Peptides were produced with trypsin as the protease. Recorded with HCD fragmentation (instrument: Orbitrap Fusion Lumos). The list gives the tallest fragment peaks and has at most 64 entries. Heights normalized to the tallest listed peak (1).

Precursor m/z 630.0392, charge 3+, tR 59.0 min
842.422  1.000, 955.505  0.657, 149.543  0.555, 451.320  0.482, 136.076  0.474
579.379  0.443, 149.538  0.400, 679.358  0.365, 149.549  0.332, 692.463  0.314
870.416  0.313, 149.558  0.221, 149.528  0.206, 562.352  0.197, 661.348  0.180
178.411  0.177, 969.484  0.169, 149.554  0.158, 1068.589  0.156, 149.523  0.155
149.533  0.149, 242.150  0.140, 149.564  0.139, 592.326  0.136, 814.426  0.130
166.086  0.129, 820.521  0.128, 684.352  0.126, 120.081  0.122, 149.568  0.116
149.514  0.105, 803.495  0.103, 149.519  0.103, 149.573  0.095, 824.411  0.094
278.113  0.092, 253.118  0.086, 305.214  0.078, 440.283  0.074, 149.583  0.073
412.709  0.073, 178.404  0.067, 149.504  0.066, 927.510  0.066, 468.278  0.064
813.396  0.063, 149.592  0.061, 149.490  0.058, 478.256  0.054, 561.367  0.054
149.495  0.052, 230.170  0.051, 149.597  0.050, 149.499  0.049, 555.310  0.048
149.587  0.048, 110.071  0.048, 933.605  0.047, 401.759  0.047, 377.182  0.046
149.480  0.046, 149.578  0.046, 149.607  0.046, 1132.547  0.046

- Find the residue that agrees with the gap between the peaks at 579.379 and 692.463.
  A residue mass of 113.084, that of leucine or isoleucine (L/I), matches the observed gap of 113.084.

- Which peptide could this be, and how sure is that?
  [TMTpro]-TADSYLLQLQK[TMTpro]
Conf.: 0.99
Alternative assignments: n/a

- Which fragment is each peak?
  immonium Y (136.076) | int LQ (242.150) | cleaved tag (305.214) | y1 (451.320) | y2-H2O (561.367) | y2-NH3 (562.352) | y2 (579.379) | b3 (592.326) | b4-H2O (661.348) | b4 (679.358) | y3 (692.463) | y4-NH3 (803.495) | a5 (814.426) | y4 (820.521) | b5-H2O (824.411) | b5 (842.422) | a6 (927.510) | y5 (933.605) | b6 (955.505) | b7 (1068.589)

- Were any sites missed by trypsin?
  No missed cleavages.

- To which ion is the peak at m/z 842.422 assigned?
  For m/z 842.422, the assignment is b5: the first 5 residues (TADSY), charge 1+.

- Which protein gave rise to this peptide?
  Host cell factor 1 (HCFC1, P51610), residues 389 to 399.